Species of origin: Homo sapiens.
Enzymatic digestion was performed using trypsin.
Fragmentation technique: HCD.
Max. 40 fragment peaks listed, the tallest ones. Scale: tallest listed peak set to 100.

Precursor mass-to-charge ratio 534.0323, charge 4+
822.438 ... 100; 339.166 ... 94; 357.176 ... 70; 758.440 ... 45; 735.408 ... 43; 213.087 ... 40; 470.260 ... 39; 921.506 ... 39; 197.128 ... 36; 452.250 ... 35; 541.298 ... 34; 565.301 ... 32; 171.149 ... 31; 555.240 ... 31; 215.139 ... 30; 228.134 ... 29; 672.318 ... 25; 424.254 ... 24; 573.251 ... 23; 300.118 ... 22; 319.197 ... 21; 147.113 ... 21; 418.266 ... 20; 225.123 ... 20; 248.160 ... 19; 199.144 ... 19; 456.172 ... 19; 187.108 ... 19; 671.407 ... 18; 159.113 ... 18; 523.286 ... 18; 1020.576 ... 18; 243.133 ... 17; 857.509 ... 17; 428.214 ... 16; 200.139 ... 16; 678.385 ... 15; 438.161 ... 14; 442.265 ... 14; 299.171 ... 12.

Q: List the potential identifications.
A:
- EINLAPDSSSVVVSGLM[Oxidation]VATK (confidence 99%)

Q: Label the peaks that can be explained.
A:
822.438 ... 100 [y(8)]; 339.166 ... 94 [b(3)-H2O]; 357.176 ... 70 [b(3)]; 758.440 ... 45 [y(8)-CH4SO]; 735.408 ... 43 [y(7)]; 213.087 ... 40 [PD internal]; 470.260 ... 39 [b(4)]; 921.506 ... 39 [y(9)]; 197.128 ... 36 [none]; 452.250 ... 35 [b(4)-H2O]; 541.298 ... 34 [b(5)]; 565.301 ... 32 [y(5)]; 171.149 ... 31 [VV-CO internal]; 555.240 ... 31 [none]; 215.139 ... 30 [a(2)]; 228.134 ... 29 [IN internal]; 672.318 ... 25 [none]; 424.254 ... 24 [none]; 573.251 ... 23 [PDSSSV internal]; 300.118 ... 22 [PDS internal]; 319.197 ... 21 [y(3)]; 147.113 ... 21 [y(1)]; 418.266 ... 20 [y(4)]; 225.123 ... 20 [b(2)-H2O]; 248.160 ... 19 [y(2)]; 199.144 ... 19 [VV internal]; 456.172 ... 19 [none]; 187.108 ... 19 [SV internal]; 671.407 ... 18 [y(7)-CH4SO]; 159.113 ... 18 [SV-CO internal]; 523.286 ... 18 [b(5)-H2O]; 1020.576 ... 18 [y(10)]; 243.133 ... 17 [b(2)]; 857.509 ... 17 [y(9)-CH4SO]; 428.214 ... 16 [none]; 200.139 ... 16 [IN-CO internal]; 678.385 ... 15 [y(6)]; 438.161 ... 14 [none]; 442.265 ... 14 [a(4)]; 299.171 ... 12 [NLA internal].

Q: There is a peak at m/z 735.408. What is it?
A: m/z 735.408 = y(7); the last 7 residues (GLMVATK), charge 1+.